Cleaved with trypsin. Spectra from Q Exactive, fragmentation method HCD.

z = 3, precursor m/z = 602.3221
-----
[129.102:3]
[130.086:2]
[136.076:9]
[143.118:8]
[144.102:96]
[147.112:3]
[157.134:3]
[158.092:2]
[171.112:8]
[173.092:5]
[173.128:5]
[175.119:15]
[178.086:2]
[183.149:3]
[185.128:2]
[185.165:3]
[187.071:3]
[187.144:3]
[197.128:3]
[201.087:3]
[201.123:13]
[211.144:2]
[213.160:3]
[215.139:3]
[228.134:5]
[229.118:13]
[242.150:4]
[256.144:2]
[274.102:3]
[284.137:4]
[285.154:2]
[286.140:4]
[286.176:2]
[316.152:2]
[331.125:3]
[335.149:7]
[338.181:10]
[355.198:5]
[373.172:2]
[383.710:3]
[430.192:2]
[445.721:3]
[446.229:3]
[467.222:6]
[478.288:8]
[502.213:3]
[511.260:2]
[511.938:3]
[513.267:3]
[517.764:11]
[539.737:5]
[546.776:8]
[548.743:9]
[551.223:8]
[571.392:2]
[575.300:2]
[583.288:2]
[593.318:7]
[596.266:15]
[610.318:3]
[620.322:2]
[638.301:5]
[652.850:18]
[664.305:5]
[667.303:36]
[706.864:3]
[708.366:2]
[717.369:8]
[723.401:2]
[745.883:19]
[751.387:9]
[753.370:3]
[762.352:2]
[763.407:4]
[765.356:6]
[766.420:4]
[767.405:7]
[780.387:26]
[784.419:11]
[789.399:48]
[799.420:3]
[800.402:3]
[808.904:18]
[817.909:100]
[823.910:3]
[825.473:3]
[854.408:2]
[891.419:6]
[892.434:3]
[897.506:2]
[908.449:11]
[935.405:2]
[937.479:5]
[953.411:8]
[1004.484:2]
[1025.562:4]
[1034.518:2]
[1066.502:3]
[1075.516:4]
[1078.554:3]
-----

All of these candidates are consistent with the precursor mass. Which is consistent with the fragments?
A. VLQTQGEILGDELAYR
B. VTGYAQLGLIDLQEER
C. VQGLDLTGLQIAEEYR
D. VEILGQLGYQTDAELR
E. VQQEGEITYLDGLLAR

VQGLDLTGLQIAEEYR, choice C.

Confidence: very strong
Assignments: 136.076 imm Y, 158.092 y1-17, 175.119 y1, 228.134 b2, 285.154 b3, 286.140 int GLD, 338.181 y2, 445.721 y7-18^2, 446.229 y7-18^2 isotope, 467.222 y3, 513.267 b5, 596.266 y4, 667.303 y5, 780.387 y6, 784.419 b8, 891.419 y7-17, 892.434 y7-17 isotope, 897.506 b9, 908.449 y7, 1025.562 b10, 1078.554 y9